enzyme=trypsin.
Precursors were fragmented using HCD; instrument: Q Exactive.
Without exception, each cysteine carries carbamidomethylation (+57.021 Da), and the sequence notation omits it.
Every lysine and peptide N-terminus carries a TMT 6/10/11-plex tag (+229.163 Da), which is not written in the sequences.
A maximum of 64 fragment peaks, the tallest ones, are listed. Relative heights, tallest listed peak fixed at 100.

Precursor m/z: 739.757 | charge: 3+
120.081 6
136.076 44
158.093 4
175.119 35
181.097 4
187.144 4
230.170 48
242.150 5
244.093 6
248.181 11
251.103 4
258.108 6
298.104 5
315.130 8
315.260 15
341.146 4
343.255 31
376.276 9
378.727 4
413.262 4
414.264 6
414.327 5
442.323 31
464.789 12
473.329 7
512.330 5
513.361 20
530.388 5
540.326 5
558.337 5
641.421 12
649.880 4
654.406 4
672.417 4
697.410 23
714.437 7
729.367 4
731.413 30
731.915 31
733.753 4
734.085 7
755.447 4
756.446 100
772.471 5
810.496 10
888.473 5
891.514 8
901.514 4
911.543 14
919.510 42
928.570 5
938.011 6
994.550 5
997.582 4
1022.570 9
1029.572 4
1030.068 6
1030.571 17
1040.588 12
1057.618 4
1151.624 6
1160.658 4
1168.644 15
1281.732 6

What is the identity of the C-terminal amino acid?
The residue is arginine (R).

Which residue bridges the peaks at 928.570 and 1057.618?
Gap 129.048: glutamate (E), residue mass 129.043.

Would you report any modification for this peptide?
None.

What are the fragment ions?
175.119 [y1], 714.437 [y6], 414.264 [y7++], 928.570 [y8], 464.789 [y8++], 1057.618 [y9], 649.880 [y11++], 731.413 [y12++], 888.473 [y15++], 938.011 [y16++], 343.255 [b1], 442.323 [b2], 513.361 [b3], 641.421 [b4], 756.446 [b5], 919.510 [b6], 1160.658 [b8], 158.093 [y1-NH3], 413.262 [y3-NH3], 512.330 [y4-NH3], 697.410 [y6-NH3], 810.496 [y7-NH3], 911.543 [y8-NH3], 1040.588 [y9-NH3], 1168.644 [y10-NH3], 1281.732 [y11-NH3], 315.260 [a1], 414.327 [a2], 891.514 [a6], 733.753 [p-H2O+++], 734.085 [p-NH3+++], 242.150 [internal-LQ], 244.093 [internal-QD], 258.108 [internal-QE], 315.130 [internal-AQD], 136.076 [imm(Y)], 230.170 [whole tag], 731.915 [y12++ isotope]

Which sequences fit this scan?
LVAQDYLQETLGQVVRR
Match probability: 99%

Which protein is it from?
RAS protein activator like-3 (RASAL3, Q86YV0), residues 515 to 531.

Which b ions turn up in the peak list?
b1, b2, b3, b4, b5, b6 and b8.

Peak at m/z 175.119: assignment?
The peak at m/z 175.119 is the ion y1, which here means the last residue (R), charge 1+.

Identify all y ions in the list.
y1, y6, y7, y8, y9, y11, y12, y15 and y16.